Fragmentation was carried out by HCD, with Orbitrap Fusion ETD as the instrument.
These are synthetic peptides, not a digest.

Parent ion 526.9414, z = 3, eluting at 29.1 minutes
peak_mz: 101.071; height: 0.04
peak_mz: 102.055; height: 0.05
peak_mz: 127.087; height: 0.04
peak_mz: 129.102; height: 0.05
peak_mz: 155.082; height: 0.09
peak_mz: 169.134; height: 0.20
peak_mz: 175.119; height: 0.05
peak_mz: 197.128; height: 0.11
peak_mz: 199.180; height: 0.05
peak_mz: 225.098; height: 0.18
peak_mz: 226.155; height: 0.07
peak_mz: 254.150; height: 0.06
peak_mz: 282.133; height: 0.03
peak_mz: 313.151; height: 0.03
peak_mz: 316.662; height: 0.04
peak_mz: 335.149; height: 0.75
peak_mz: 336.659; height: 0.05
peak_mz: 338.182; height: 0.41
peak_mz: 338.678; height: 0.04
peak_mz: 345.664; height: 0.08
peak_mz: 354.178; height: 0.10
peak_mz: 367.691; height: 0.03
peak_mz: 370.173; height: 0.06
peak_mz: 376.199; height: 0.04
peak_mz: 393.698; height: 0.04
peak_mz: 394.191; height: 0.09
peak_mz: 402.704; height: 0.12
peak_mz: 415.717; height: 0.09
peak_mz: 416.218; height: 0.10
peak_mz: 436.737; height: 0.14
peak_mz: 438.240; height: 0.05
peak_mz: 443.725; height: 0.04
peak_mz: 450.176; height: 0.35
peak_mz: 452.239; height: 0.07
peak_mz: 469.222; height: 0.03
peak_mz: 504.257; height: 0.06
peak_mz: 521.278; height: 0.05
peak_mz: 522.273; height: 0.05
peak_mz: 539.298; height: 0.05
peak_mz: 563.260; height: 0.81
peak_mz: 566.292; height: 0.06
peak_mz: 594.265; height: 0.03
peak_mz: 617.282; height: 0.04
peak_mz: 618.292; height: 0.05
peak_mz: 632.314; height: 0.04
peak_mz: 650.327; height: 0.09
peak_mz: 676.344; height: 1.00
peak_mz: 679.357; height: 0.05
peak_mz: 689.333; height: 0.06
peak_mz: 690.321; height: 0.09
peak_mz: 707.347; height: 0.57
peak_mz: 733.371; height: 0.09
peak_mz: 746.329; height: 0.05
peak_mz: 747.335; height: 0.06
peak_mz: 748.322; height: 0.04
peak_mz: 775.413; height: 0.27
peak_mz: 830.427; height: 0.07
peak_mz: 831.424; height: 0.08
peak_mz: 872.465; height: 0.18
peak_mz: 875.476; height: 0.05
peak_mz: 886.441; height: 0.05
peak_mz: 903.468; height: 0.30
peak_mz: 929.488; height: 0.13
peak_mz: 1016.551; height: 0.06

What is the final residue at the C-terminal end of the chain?
R = arginine.

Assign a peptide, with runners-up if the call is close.
- SHLPSQGPVIIDC[Carbamidomethyl]R (confidence 99%)

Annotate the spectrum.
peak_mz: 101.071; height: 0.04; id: imm. Q
peak_mz: 102.055; height: 0.05; id: ?
peak_mz: 127.087; height: 0.04; id: int GP-CO
peak_mz: 129.102; height: 0.05; id: ?
peak_mz: 155.082; height: 0.09; id: int GP
peak_mz: 169.134; height: 0.20; id: int PV-CO
peak_mz: 175.119; height: 0.05; id: y1
peak_mz: 197.128; height: 0.11; id: int PV
peak_mz: 199.180; height: 0.05; id: ?
peak_mz: 225.098; height: 0.18; id: b2
peak_mz: 226.155; height: 0.07; id: ?
peak_mz: 254.150; height: 0.06; id: int GPV
peak_mz: 282.133; height: 0.03; id: y4 2+
peak_mz: 313.151; height: 0.03; id: int PSQ
peak_mz: 316.662; height: 0.04; id: b6-H2O 2+
peak_mz: 335.149; height: 0.75; id: y2
peak_mz: 336.659; height: 0.05; id: ?
peak_mz: 338.182; height: 0.41; id: b3
peak_mz: 338.678; height: 0.04; id: y5 2+
peak_mz: 345.664; height: 0.08; id: b7-NH3 2+
peak_mz: 354.178; height: 0.10; id: b7 2+
peak_mz: 367.691; height: 0.03; id: ?
peak_mz: 370.173; height: 0.06; id: int PSQG
peak_mz: 376.199; height: 0.04; id: ?
peak_mz: 393.698; height: 0.04; id: b8-H2O 2+
peak_mz: 394.191; height: 0.09; id: b8-NH3 2+
peak_mz: 402.704; height: 0.12; id: b8 2+
peak_mz: 415.717; height: 0.09; id: ?
peak_mz: 416.218; height: 0.10; id: ?
peak_mz: 436.737; height: 0.14; id: y7 2+
peak_mz: 438.240; height: 0.05; id: ?
peak_mz: 443.725; height: 0.04; id: b9-NH3 2+
peak_mz: 450.176; height: 0.35; id: y3
peak_mz: 452.239; height: 0.07; id: b9 2+
peak_mz: 469.222; height: 0.03; id: ?
peak_mz: 504.257; height: 0.06; id: b5-H2O
peak_mz: 521.278; height: 0.05; id: ?
peak_mz: 522.273; height: 0.05; id: ?
peak_mz: 539.298; height: 0.05; id: ?
peak_mz: 563.260; height: 0.81; id: y4
peak_mz: 566.292; height: 0.06; id: int PSQGPV
peak_mz: 594.265; height: 0.03; id: ?
peak_mz: 617.282; height: 0.04; id: ?
peak_mz: 618.292; height: 0.05; id: ?
peak_mz: 632.314; height: 0.04; id: b6-H2O
peak_mz: 650.327; height: 0.09; id: b6
peak_mz: 676.344; height: 1.00; id: y5
peak_mz: 679.357; height: 0.05; id: a7
peak_mz: 689.333; height: 0.06; id: b7-H2O
peak_mz: 690.321; height: 0.09; id: b7-NH3
peak_mz: 707.347; height: 0.57; id: b7
peak_mz: 733.371; height: 0.09; id: ?
peak_mz: 746.329; height: 0.05; id: ?
peak_mz: 747.335; height: 0.06; id: ?
peak_mz: 748.322; height: 0.04; id: ?
peak_mz: 775.413; height: 0.27; id: y6
peak_mz: 830.427; height: 0.07; id: ?
peak_mz: 831.424; height: 0.08; id: ?
peak_mz: 872.465; height: 0.18; id: y7
peak_mz: 875.476; height: 0.05; id: a9
peak_mz: 886.441; height: 0.05; id: b9-NH3
peak_mz: 903.468; height: 0.30; id: b9
peak_mz: 929.488; height: 0.13; id: y8
peak_mz: 1016.551; height: 0.06; id: b10

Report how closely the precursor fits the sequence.
Using the theoretical m/z of 526.9401, one obtains an error of +2.5 ppm.

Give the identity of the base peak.
That's y5 at m/z 676.344, in other words the last 5 residues (IIDCR), charge 1+.

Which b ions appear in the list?
b2, b3, b6, b7, b8, b9 and b10.